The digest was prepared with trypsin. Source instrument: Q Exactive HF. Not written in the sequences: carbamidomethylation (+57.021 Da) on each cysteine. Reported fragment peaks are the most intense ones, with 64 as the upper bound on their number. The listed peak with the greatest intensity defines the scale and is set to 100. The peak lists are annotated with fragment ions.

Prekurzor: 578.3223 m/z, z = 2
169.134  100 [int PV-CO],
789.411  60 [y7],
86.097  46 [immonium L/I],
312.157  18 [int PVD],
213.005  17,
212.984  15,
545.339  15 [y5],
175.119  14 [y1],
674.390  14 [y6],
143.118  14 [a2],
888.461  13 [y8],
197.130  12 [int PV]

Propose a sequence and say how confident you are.
VAPVDELVSAR (confidence 99%)

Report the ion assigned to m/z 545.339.
The ion y5 gives the peak at m/z 545.339; it corresponds to the last 5 residues (LVSAR), charge 1+.

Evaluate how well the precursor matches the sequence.
Calculation gives m/z 578.3220, hence an error of +0.4 ppm.

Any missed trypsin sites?
No site was missed.

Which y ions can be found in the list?
y1, y5, y6, y7 and y8.